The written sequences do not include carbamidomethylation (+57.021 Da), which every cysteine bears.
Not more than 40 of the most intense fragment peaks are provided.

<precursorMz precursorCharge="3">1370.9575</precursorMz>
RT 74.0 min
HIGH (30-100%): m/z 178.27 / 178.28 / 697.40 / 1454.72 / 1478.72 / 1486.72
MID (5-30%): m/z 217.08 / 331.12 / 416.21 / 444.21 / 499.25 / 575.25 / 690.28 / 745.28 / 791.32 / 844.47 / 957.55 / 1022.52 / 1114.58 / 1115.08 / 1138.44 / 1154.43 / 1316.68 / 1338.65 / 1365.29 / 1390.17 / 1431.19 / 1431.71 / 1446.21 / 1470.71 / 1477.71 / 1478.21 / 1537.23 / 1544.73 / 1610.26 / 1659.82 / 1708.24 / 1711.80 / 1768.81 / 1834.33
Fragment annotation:
697.40 → y6
844.47 → y7 +F
957.55 → y8 +L
1316.68 → y11 +ETE
1431.71 → y12 +D
1659.82 → y14 +VE
1022.52 → y17^2 +REV
1114.58 → y19^2 +AL
1390.17 → y24^2
1544.73 → y27^2 +DPP
1610.26 → y28^2 +M
1768.81 → y31^2 +DTT
1834.33 → y32^2 +M
217.08 → b2 +SE
331.12 → b3 +N
444.21 → b4 +L
575.25 → b5 +M
690.28 → b6 +D
791.32 → b7 +T
1138.44 → b10 +TMD
1478.21 → y26-H2O^2
416.21 → a4
1115.08 → y19^2 isotope
1478.72 → y26-H2O^2 isotope
Sequences that fit:
  SENLMDTTMDPPSSM[Oxidation]N[Deamidated]DALREVVEDETELFPPNLTR (leaning)
  SENLMDTTM[Oxidation]DPPSSMN[Deamidated]DALREVVEDETELFPPNLTR (doubtful)
  SENLMDTTMDPPSSM[Oxidation]NDALREVVEDETELFPPNLTR at M+1 (doubtful)
Taxon: Saccharomyces cerevisiae; Measured neutral mass: 4109.851 Da

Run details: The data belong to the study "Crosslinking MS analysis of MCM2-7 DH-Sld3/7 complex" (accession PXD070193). The sample was prepared from Saccharomyces cerevisiae. Conditions of this sample: run type: fraction series; material: purified MCM2-7 double hexamer-Sld3/Sld7 protein complex; treatment: BS3 crosslinking; dose: 5 mM BS3; extract: tryptic peptides, size exclusion enriched crosslinked peptides; fraction: SEC fraction 6. Cleavage enzyme: trypsin. For these measurements the instrument was Orbitrap Fusion Lumos.